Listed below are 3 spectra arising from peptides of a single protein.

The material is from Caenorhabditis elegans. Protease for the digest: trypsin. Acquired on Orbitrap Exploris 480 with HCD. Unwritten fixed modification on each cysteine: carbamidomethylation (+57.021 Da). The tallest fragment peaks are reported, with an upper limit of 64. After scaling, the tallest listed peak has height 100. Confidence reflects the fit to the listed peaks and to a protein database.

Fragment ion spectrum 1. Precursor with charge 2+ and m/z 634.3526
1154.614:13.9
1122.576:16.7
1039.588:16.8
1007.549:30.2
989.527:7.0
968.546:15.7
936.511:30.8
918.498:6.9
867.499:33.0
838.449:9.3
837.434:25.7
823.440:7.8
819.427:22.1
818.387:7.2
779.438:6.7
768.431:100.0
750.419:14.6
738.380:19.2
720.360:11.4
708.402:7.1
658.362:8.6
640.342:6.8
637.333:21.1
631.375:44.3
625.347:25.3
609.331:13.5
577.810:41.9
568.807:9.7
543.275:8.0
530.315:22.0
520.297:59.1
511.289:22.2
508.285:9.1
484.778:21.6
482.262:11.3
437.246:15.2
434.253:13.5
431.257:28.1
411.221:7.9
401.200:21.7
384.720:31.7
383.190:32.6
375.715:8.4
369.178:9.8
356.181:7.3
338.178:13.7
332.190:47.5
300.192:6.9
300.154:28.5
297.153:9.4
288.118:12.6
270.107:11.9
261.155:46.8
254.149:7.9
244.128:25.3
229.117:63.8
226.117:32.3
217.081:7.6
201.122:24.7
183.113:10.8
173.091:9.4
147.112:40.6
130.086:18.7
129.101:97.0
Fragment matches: {"y7": 768.431, "y1-H2O": 129.101, "b2": 229.117, "y10++": 520.297, "y3": 332.190, "y2": 261.155, "y6": 631.375, "y11++": 577.810, "y1": 147.112, "y8": 867.499, "b4-H2O": 383.190, "y7++": 384.720, "b9": 936.511, "b10": 1007.549, "b3": 300.154, "y4": 431.257, "b8": 837.434, "y2-NH3": 244.128, "precursor-H2O++": 625.347, "a2": 201.122, "y10-H2O++": 511.289, "b8-H2O": 819.427, "b4": 401.200, "y9++": 484.778, "b6": 637.333, "b7": 738.380, "y1-NH3": 130.086, "y10": 1039.588, "y9": 968.546, "int. VHTV": 437.246, "y7-H2O": 750.419, "y11": 1154.614, "int. TVH": 338.178, "a6": 609.331, "y8++": 434.253, "int. DAT": 288.118, "int. DAT-H2O": 270.107, "b7-H2O": 720.360, "b5-H2O": 482.262, "y11-H2O++": 568.807, "int. AT": 173.091, "y7-H2O++": 375.715, "b10-H2O": 989.527, "b9-H2O": 918.498, "int. TVV": 300.192}
Best match: LDATVHTVVANK
Match probability: 0.99

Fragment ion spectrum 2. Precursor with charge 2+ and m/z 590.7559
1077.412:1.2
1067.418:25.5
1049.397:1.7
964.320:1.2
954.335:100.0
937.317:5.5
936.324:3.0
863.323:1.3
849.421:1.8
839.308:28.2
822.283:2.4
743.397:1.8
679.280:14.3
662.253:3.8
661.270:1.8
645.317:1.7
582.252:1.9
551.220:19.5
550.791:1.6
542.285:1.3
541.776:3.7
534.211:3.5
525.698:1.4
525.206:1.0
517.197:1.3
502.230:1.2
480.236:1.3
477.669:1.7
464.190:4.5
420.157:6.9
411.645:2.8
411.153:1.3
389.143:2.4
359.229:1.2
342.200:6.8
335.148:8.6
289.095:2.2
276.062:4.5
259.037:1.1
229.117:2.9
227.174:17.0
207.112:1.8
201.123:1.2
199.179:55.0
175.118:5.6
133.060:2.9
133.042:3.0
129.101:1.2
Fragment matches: {"y7": 954.335, "a2": 199.179, "y6": 839.308, "y8": 1067.418, "y4": 551.220, "b2": 227.174, "y5": 679.280, "y2": 335.148, "y6++": 420.157, "b3": 342.200, "y1": 175.118, "y3": 464.190, "int. DC": 276.062, "y5-NH3": 662.253, "y8++": 534.211, "y7-H2O": 936.324, "immonium C(cam)": 133.042, "int. LD": 229.117, "y6-NH3++": 411.645, "y6-NH3": 822.283, "int. CQ": 289.095, "y5-H2O": 661.270, "y7++": 477.669, "y8-H2O": 1049.397, "y8-NH3++": 525.698, "y6-H2O++": 411.153, "int. LD-CO": 201.123, "b4": 502.230, "y8-H2O++": 525.206}
Best match: ILDCQSECR
Match probability: 0.99

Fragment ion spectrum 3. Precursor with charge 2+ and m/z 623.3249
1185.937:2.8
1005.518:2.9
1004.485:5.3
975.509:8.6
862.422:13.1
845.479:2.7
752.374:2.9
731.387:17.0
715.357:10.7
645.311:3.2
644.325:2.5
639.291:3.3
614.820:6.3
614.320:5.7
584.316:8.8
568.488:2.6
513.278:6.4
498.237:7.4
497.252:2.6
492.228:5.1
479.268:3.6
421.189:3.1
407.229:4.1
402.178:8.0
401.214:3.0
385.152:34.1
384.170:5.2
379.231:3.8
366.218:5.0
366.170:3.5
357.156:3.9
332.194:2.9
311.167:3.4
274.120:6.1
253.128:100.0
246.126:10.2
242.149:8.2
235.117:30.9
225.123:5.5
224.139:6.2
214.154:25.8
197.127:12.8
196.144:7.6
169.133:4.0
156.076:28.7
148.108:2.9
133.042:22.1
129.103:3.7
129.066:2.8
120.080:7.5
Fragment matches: {"y2": 253.128, "b3-NH3": 385.152, "y2-H2O": 235.117, "y1": 156.076, "a2": 214.154, "immonium C(cam)": 133.042, "y6": 731.387, "b7-H2O": 862.422, "b6-H2O": 715.357, "int. LC-CO": 246.126, "y5": 584.316, "b8-H2O": 975.509, "b2": 242.149, "b3": 402.178, "immonium F": 120.080, "b4-NH3": 498.237, "y4": 513.278, "precursor-H2O++ M+1": 614.820, "b2-H2O": 224.139, "int. LC": 274.120, "precursor-H2O++": 614.320, "b2-NH3": 225.123, "b3-H2O": 384.170, "int. CIFA": 492.228, "int. CIF": 421.189, "int. IFA": 332.194, "b4-H2O": 497.252, "b5-H2O": 644.325}
Best match: QLCIFAFLPH
Match probability: 0.99

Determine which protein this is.
Protein disulfide-isomerase A6 homolog (pdi-6, Q11067).

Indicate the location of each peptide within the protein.
LDATVHTVVANK (220-231), QLCIFAFLPH (298-307), ILDCQSECR (308-316).

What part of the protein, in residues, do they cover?
31 of 440 residues, which is 7%.